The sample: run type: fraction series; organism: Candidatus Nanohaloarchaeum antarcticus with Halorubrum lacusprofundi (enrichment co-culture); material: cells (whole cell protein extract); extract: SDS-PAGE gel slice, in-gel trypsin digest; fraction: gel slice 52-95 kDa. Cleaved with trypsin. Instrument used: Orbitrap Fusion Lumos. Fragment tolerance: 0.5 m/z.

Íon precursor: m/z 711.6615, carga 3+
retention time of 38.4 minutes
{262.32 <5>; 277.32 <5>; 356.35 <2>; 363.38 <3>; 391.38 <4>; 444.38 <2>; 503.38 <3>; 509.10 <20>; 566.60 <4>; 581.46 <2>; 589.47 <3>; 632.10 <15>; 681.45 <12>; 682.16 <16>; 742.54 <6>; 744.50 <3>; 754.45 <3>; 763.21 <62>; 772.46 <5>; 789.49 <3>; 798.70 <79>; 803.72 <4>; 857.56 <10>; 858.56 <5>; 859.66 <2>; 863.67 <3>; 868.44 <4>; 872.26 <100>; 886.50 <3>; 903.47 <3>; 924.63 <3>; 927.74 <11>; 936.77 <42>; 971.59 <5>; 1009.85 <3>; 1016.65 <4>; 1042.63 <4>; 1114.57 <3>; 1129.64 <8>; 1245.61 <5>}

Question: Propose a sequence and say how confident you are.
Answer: GGFEFAYVMDNLAEERER (prob. 0.99)

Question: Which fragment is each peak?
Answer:
| m/z | ion |
|---|---|
| 262.32 | b3 |
| 391.38 | b4 |
| 509.10 | y8²⁺ or y12³⁺ |
| 566.60 | y9²⁺ |
| 581.46 | a6 |
| 589.47 | y4 |
| 632.10 | y10²⁺ |
| 681.45 | y11²⁺ |
| 744.50 | a7 |
| 763.21 | y12²⁺ |
| 789.49 | y6 |
| 798.70 | y13²⁺ |
| 872.26 | y14²⁺ |
| 927.74 | y15-H2O²⁺ |
| 936.77 | y15²⁺ |
| 1016.65 | y8 |